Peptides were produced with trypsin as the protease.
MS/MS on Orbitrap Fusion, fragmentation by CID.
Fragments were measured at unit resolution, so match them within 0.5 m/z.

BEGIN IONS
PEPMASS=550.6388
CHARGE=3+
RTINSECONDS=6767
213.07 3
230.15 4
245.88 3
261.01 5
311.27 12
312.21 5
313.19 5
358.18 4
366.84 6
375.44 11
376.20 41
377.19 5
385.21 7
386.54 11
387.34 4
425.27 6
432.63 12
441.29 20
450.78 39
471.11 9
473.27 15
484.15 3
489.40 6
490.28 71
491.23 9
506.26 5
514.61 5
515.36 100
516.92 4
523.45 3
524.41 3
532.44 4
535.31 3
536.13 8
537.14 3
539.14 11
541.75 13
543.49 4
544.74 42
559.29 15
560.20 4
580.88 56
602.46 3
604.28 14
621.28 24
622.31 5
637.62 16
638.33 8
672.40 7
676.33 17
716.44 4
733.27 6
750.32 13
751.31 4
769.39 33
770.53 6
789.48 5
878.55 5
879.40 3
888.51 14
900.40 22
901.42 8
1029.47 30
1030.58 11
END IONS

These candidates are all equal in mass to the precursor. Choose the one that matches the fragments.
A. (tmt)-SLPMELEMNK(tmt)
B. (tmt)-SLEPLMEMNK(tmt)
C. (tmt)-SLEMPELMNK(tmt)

Candidate B, (tmt)-SLEPLMEMNK(tmt). Matching the b and y ions to the spectrum gives 10 for A, 12 for B and 8 for C.

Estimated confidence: secure
Peak labels:
ion	m/z
y3++	311.27
y1-H2O	358.18
y1	376.20
y1 iso1	377.19
b5++	385.21
y5-NH3++ or y5-H2O++	432.63
y5++	441.29
b6++	450.78
y2-NH3	473.27
y2	490.28
y2 iso1	491.23
b7++	515.36
parent-H2O+++	544.74
b3	559.29
b3 iso1	560.20
b8++	580.88
y3-NH3	604.28
y3	621.28
y3 iso1	622.31
b9++	637.62
y4-NH3	733.27
y4	750.32
y4 iso1	751.31
b5	769.39
b5 iso1	770.53
b6	900.40
b6 iso1	901.42
b7	1029.47
b7 iso1	1030.58